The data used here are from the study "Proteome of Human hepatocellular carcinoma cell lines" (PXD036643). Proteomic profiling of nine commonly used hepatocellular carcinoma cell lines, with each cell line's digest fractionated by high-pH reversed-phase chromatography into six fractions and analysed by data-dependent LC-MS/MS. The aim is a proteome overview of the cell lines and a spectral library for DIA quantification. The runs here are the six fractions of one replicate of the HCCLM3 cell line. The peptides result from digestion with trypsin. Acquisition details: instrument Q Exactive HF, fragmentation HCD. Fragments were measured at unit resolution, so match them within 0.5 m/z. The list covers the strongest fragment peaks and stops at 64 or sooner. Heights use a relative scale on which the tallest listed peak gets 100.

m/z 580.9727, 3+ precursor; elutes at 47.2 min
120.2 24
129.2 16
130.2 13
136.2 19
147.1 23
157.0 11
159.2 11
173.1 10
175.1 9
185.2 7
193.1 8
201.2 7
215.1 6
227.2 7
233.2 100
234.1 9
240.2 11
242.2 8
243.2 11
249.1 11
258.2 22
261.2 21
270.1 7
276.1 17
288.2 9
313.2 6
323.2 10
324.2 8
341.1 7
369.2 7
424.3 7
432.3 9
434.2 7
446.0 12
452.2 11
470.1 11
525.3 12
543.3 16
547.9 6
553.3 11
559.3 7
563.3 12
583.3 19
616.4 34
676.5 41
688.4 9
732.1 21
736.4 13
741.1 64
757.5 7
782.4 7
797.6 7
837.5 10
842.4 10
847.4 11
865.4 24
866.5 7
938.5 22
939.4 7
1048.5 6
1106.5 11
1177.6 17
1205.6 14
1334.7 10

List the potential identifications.
1. FIEWARPPQPSGVEK [secure]

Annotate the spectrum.
- y1-H2O, 129.2
- y1, 147.1
- immonium W, 159.2
- a2, 233.2
- b2-H2O, 243.2
- y2-H2O, 258.2
- b2, 261.2
- y2, 276.1
- y4, 432.3
- y9++, 470.1
- y10++, 547.9
- b4-NH3, 559.3
- b9++, 563.3
- y11++, 583.3
- y6, 616.4
- y12++, 676.5
- y13-H2O++, 732.1
- y13++, 741.1
- y14++, 797.6
- y9, 938.5
- y9 13C, 939.4
- b10-NH3, 1205.6
- y12-NH3, 1334.7

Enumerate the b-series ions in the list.
b2 and b9.

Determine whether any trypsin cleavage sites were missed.
No missed sites.